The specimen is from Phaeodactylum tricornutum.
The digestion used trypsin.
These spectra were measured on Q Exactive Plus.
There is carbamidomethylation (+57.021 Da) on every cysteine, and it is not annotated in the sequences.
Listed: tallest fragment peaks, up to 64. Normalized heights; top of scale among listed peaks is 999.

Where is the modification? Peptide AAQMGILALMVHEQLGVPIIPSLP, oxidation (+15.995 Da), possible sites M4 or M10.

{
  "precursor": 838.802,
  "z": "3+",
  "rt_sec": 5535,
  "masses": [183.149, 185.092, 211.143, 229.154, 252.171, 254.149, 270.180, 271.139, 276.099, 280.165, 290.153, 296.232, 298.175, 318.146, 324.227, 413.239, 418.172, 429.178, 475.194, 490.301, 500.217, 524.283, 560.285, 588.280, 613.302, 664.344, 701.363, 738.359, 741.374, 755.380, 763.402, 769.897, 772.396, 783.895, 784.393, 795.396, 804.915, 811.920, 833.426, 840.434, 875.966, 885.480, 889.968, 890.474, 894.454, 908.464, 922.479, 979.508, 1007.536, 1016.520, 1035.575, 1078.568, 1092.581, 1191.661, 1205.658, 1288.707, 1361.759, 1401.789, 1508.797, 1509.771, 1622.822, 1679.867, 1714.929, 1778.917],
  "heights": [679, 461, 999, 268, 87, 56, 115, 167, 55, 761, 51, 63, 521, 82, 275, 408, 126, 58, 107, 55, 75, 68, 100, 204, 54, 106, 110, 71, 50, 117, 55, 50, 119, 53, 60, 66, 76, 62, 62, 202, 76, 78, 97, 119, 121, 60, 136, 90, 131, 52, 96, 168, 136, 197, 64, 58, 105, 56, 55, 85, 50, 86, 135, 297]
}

Putting the modification on M4 matches b4 at 418.172, b6 at 588.280 and b8 at 772.396; putting it on M10 does not. The modification is on M4: AAQM(ox)GILALMVHEQLGVPIIPSLP.

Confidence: almost certain, 99%
Annotated peaks:
y2-H2O 211.14
y3-H2O 298.18
y4 413.24
b17 1778.92
internal PII 324.23
y2 229.15
b6 588.28
b16^2+ 840.43
b23-NH3^2+ 1191.66
b3 271.14
b17-CH4SO 1714.93
b4 418.17
b8 772.40
b17^2+ isotope 890.47
b14^2+ 755.38
internal LGV 270.18
b7 701.36
b5 475.19
a6 560.29
b17^2+ 889.97
b16 1679.87
b14 1509.77
internal M(ox)GI 318.15
b9 885.48
b6-CH4SO 524.28
b15^2+ 811.92
internal GVP 254.15
b10 1016.52
b15 1622.82